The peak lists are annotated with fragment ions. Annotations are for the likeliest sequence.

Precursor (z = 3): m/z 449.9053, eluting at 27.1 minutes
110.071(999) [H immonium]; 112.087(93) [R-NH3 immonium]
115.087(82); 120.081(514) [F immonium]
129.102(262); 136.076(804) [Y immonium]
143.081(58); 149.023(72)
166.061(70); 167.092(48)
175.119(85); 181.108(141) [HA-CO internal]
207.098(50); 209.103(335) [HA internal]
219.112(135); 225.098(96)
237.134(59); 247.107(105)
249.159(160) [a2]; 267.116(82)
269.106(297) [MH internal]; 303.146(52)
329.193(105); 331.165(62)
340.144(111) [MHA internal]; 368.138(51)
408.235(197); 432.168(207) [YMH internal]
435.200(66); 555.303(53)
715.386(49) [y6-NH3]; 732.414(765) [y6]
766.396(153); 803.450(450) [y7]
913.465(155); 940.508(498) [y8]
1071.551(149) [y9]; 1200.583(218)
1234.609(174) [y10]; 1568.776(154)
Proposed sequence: IYMHAPKRGQF
How sure: secure, 99%
Close rivals: none close
Mods: none
Chemical formula: C62H94N18O14S
Theoretical neutral mass: 1346.6918 Da
Precursor mass error: +1.7 ppm
Share of listed intensity explained: 70%
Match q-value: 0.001
Protein: Nuclear pore complex protein Nup160 (NUP160, Q12769)
Residues the ladder does not order: P6-F11

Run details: Sample organism: Homo sapiens. Data were acquired on peptides that had not been treated with a protease. Run on Q Exactive.